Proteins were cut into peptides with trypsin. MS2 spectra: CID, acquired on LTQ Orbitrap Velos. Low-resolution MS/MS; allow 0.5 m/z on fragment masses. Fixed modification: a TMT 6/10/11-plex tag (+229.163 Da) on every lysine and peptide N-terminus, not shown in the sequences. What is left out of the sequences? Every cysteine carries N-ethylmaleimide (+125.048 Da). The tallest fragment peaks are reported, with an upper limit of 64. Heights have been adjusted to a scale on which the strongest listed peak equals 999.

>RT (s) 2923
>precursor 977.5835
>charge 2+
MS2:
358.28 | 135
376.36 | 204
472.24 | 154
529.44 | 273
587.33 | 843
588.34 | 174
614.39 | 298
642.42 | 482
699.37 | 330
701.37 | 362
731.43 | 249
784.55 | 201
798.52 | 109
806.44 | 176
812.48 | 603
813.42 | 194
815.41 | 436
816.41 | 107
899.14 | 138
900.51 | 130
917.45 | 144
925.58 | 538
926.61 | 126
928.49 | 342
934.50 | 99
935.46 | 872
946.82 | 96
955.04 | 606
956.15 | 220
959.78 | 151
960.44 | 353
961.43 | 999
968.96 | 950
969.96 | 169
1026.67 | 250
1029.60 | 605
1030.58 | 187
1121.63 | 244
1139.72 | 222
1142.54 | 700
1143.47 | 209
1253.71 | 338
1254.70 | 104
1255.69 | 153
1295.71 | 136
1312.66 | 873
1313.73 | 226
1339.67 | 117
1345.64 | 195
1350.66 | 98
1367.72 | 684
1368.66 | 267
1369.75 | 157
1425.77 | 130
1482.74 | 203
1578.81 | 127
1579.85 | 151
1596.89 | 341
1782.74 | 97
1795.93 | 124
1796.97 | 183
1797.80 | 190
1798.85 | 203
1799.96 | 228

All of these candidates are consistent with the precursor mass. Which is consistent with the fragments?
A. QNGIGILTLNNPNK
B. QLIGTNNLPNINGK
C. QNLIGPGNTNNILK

Option A: QNGIGILTLNNPNK. Ion types: b and y; matched: 25 for A, 6 for B and 8 for C.

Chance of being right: 99%
Interpreted peaks:
- 358.28: b(1) or y(1)-H2O
- 376.36: y(1)
- 472.24: b(2)
- 587.33: y(3)
- 588.34: y(3) iso1
- 614.39: a(4)
- 642.42: b(4)
- 699.37: b(5)
- 701.37: y(4)
- 784.55: a(6)
- 812.48: b(6)
- 813.42: b(6) iso1
- 815.41: y(5)
- 816.41: y(5) iso1
- 925.58: b(7)
- 926.61: b(7) iso1
- 928.49: y(6)
- 968.96: precursor-H2O 2+
- 1026.67: b(8)
- 1029.60: y(7)
- 1030.58: y(7) iso1
- 1121.63: b(9)-H2O
- 1139.72: b(9)
- 1142.54: y(8)
- 1143.47: y(8) iso1
- 1253.71: b(10)
- 1254.70: b(10) iso1
- 1255.69: y(9)
- 1295.71: y(10)-NH3
- 1312.66: y(10)
- 1313.73: y(10) iso1
- 1350.66: b(11)-NH3
- 1367.72: b(11)
- 1368.66: b(11) iso1
- 1425.77: y(11)
- 1482.74: y(12)
- 1578.81: b(13)
- 1579.85: y(13)-NH3
- 1596.89: y(13)